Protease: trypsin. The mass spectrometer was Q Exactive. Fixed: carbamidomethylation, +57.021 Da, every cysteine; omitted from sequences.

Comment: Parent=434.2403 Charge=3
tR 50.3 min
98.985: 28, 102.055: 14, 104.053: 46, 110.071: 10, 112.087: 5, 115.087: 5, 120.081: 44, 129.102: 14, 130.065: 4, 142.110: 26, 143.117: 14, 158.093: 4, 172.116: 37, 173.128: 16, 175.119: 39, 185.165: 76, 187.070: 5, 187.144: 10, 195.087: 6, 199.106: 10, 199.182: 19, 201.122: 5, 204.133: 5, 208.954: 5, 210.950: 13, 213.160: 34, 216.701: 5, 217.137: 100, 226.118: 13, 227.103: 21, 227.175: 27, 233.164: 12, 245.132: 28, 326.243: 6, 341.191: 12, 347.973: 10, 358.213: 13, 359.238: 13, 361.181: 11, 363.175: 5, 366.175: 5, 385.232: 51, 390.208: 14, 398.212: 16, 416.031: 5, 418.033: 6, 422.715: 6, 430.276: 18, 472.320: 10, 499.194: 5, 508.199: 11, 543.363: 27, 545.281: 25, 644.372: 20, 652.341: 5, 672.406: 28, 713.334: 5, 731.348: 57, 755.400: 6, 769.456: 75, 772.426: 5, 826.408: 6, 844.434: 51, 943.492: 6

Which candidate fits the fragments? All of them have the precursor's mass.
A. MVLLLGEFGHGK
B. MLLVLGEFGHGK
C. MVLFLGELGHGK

B. Matching b and y ions: 8 for A, 11 for B and 3 for C.

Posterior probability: 99%
Annotated peaks: 217.14 (a2), 731.35 (y7), 844.43 (y8), 104.05 (imm M), 120.08 (imm F), 245.13 (b2), 545.28 (y5), 398.21 (y4), 129.10 (y1-H2O), 102.06 (imm E), 358.21 (b3), 341.19 (y3), 110.07 (imm H), 422.72 (y8++), 943.49 (y9), 326.24 (int(LLV)), 826.41 (y8-H2O), 204.13 (y2), 713.33 (y7-H2O), 366.18 (y7++)